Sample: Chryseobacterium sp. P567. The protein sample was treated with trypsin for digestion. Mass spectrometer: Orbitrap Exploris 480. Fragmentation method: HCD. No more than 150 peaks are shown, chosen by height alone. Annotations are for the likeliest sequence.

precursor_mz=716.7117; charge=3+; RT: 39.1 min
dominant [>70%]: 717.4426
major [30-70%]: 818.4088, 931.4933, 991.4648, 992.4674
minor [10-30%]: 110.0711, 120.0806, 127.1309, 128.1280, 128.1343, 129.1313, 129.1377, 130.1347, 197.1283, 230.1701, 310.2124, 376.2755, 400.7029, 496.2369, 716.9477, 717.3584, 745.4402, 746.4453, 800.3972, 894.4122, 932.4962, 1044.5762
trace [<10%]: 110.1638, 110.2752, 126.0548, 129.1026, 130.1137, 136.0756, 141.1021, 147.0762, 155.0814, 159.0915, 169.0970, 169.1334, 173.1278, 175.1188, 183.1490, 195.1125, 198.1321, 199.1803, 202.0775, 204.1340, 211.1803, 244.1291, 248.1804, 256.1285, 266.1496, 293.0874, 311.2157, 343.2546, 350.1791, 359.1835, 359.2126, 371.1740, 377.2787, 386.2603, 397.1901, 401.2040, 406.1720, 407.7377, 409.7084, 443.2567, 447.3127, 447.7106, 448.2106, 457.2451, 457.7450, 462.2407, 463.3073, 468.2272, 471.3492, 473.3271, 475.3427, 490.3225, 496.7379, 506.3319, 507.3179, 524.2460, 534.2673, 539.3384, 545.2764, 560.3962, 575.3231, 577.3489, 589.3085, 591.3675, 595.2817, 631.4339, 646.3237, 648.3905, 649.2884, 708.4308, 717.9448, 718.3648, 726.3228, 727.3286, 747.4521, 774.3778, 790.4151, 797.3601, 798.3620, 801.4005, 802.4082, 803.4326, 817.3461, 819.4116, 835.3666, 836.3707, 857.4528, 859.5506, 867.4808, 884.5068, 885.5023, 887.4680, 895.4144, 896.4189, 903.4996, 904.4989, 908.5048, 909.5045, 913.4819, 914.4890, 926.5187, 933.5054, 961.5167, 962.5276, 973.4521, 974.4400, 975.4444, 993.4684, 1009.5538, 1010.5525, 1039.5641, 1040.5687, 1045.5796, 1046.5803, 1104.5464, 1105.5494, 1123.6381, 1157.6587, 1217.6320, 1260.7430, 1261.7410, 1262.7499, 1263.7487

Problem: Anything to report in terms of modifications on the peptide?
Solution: Yes, list a TMT 6/10/11-plex tag on the N-terminus.

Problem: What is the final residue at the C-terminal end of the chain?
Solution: R, arginine.

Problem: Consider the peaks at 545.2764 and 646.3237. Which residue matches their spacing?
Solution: Observed difference: 101.0473. Matching residue: threonine (T). Residue mass: 101.0477.

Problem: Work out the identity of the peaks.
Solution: 175.1188 y1 +R | 524.2460 y4 +YGE | 595.2817 y5 +A | 726.3228 y6 +M | 797.3601 y7 +A | 894.4122 y8 +P | 447.7106 y8^2 | 991.4648 y9 +P | 496.2369 y9^2 | 1104.5464 y10 +I | 1217.6320 y11 +L | 359.2126 b1 +(tmt)-E | 545.2764 b3 +GE | 646.3237 b4 +T | 818.4088 b6 +AT | 931.4933 b7 +L | 1044.5762 b8 +L | 1157.6587 b9 +I | 973.4521 y9-H2O | 974.4400 y9-NH3 | 800.3972 b6-H2O | 913.4819 b7-H2O | 790.4151 a6 | 903.4996 a7 | 141.1021 PA-CO internal | 169.0970 PA internal | 195.1125 PP internal | 266.1496 PPA internal | 371.1740 PAMA internal | 397.1901 PPAM internal | 468.2272 PPAMA internal | 136.0756 Y immonium | 230.1701 intact tag | 127.1309 reporter | 128.1280 reporter | 128.1343 reporter | 129.1313 reporter | 129.1377 reporter | 130.1347 reporter | 448.2106 y8^2 13C | 496.7379 y9^2 13C | 727.3286 y6 13C | 798.3620 y7 13C | 801.4005 b6-H2O 13C | 802.4082 b6-H2O 13C2 | 819.4116 b6 13C | 895.4144 y8 13C | 896.4189 y8 13C2 | 904.4989 a7 13C | 914.4890 b7-H2O 13C | 932.4962 b7 13C | 933.5054 b7 13C2 | 975.4444 y9-NH3 13C | 992.4674 y9 13C | 993.4684 y9 13C2 | 1045.5796 b8 13C | 1046.5803 b8 13C2 | 1105.5494 y10 13C

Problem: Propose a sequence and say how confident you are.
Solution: {"(tmt)-EGETATLLIPPAMAYGER": 0.99}

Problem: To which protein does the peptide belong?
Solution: peptidylprolyl isomerase (EG352_01570, A0AAD1DY86, Chryseobacterium indologenes), residues 315 to 332 (shared; other genes: 1).

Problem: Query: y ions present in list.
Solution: y1, y4, y5, y6, y7, y8, y9, y10 and y11.

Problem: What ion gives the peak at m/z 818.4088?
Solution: The ion b6 gives the peak at m/z 818.4088; it corresponds to the first 6 residues (EGETAT), charge 1+.

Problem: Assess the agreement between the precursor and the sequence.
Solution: -0.1 ppm, based on a calculated m/z of 716.7118.